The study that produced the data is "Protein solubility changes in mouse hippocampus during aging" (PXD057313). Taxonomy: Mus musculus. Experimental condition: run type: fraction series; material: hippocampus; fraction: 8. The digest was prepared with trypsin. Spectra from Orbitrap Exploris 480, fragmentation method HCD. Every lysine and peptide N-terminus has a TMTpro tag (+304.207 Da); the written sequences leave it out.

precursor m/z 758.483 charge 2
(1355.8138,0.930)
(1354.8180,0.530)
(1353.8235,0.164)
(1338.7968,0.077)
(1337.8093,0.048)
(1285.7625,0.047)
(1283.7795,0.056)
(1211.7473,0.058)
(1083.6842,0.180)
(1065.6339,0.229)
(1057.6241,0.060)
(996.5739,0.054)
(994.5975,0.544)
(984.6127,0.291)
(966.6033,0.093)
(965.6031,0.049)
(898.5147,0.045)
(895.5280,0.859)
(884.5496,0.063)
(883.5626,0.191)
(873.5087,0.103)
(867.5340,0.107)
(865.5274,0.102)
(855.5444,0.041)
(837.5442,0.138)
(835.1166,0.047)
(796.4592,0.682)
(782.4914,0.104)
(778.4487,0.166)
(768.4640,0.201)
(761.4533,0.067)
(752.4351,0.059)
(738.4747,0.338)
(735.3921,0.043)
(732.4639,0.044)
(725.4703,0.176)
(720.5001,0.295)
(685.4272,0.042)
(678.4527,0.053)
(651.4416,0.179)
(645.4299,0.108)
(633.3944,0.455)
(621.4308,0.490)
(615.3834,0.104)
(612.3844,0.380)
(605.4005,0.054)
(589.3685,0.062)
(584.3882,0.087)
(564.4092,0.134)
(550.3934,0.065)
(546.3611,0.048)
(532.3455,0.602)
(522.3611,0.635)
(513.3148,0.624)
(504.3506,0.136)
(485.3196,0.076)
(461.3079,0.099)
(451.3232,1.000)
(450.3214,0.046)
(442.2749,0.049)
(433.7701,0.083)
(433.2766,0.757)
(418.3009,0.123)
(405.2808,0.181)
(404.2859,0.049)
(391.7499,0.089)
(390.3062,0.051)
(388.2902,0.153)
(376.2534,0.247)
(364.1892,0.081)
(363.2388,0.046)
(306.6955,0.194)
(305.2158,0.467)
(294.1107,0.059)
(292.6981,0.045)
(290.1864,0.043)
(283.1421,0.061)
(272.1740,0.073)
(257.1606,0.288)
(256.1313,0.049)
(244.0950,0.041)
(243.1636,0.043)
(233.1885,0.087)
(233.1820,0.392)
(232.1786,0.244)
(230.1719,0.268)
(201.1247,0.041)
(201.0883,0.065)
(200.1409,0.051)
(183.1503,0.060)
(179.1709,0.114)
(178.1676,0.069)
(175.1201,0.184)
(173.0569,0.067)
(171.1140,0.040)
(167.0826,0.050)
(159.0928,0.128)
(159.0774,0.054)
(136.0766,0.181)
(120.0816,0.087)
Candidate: QVTYVVAK
Est. probability: 99%
Mods: only the fixed ones
Chemical formula: C58[13C]14H120N12[15N]4O18
Calculated monoisotopic mass: 1514.9318 Da
Protein match: pre-rRNA 2'-O-ribose RNA methyltransferase FTSJ3 (Ftsj3, Q9DBE9)
Residues: 788-795
Taxon: Mus musculus
Precursor neutral mass: 1514.951 Da
Order not shown by the fragments: none
Assigned peaks: imm. Y at 136.0766, internal VA at 171.1140, internal VT at 201.1247, intact tag at 305.2158, internal VTY at 364.1892, a1 at 405.2808, b1 at 433.2766, y5-17(2+) at 433.7701, y1 at 451.3232, a2 at 504.3506, y2 at 522.3611, b2 at 532.3455, a3 at 605.4005, b3-18 at 615.3834, y3 at 621.4308, b3 at 633.3944, y4 at 720.5001, a4 at 768.4640, b4-18 at 778.4487, b4 at 796.4592, a5 at 867.5340, y5 at 883.5626, b5 at 895.5280, y6-18 at 966.6033, y6 at 984.6127, b6 at 994.5975, b7 at 1065.6339, y7 at 1083.6842